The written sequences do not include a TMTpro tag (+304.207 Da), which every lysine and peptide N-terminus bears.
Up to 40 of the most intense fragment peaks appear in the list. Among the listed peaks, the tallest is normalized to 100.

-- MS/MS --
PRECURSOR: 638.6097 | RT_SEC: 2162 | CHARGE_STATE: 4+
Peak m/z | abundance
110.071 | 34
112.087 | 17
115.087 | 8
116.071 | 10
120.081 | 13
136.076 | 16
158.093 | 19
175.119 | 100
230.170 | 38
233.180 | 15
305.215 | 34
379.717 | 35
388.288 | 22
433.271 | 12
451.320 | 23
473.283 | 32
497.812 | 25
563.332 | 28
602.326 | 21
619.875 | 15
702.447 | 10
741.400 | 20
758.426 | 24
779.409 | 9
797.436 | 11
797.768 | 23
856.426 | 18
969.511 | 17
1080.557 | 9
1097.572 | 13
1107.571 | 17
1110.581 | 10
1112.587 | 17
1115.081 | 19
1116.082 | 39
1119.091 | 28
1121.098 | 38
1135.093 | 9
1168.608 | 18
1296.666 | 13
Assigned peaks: 175.119 [y(1)]; 379.717 [y(6)^2]; 305.215 [cleaved tag]; 473.283 [y(4)]; 563.332 [b(4)^2]; 497.812 [b(3)^2]; 758.426 [y(6)]; 602.326 [y(5)]; 741.400 [y(6)-NH3]; 158.093 [y(1)-NH3]; 1168.608 [y(10)-NH3]; 856.426 [y(7)-NH3]; 969.511 [y(8)-NH3]; 112.087 [imm. R-NH3]; 619.875 [b(5)^2]; 1296.666 [y(11)-NH3]; 1097.572 [y(9)-NH3]; 433.271 [b(1)]; 779.409 [y(13)^2]
Peptide: QKEMLQAQLDREAQVR (0.99)
Modified residues: only the fixed ones
Molecular formula: C96[13C]14H189N29[15N]4O33S
Share of listed intensity explained: 53%
Backbone bonds with an ion: 8 of 15
Protein's organism: Homo sapiens
Order not shown by the fragments: K2-E3, Q6-D10, A13-V15

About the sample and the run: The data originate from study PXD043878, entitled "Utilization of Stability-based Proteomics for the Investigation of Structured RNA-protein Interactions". The sample originates from Homo sapiens. The sample: strain: LNCaP; material: nuclear lysate. The peptides come from proteins digested with trypsin. Spectra from Orbitrap Exploris 480, fragmentation method HCD.